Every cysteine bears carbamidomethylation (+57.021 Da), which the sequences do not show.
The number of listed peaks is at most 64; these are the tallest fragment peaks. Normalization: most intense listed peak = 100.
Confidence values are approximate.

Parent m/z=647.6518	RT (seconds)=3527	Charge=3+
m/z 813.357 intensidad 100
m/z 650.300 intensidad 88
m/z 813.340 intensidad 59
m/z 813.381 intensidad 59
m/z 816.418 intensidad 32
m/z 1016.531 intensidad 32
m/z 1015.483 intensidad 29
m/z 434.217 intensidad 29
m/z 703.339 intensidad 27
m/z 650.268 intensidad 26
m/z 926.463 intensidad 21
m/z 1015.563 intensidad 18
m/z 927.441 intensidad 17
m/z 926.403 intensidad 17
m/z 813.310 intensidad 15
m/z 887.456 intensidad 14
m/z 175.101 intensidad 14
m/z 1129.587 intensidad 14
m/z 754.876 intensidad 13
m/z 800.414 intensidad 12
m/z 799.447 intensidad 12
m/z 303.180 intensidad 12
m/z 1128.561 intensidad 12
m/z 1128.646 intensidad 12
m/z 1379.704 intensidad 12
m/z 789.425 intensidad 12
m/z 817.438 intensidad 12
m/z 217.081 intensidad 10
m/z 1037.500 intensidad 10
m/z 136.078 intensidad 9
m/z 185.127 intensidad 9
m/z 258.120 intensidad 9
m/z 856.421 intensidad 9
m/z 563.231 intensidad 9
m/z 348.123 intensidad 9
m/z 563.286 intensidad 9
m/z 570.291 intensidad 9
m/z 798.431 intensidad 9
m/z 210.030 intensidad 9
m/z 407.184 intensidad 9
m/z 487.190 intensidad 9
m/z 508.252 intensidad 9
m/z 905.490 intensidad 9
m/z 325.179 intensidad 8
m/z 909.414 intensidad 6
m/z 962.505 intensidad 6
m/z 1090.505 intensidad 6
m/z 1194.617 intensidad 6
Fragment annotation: 136.078 = immonium Y, 217.081 = b2, 303.180 = y3, 348.123 = SEM internal, 407.184 = y7++, 434.217 = y4, 508.252 = b10++, 563.286 = y10++, 650.300 = y6, 703.339 = b7, 813.357 = y7, 816.418 = b8, 887.456 = b9, 909.414 = y8-NH3, 926.463 = y8, 1037.500 = y9-NH3
Proposed sequence: DTTKEGAIAQLYSEMAGR
Match probability: 0.99
Next best: none found
Formula: C81H133N23O30S; Theoretical neutral mass: 1939.9309 Da; Share of listed intensity explained: 44%; Cleavages seen: 9 of 17; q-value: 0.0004; Observed mass: 1939.934 Da; Order not shown by the fragments: D1-T2, T3-A7, S13-E14, A16-R18

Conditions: For digestion, trypsin was used.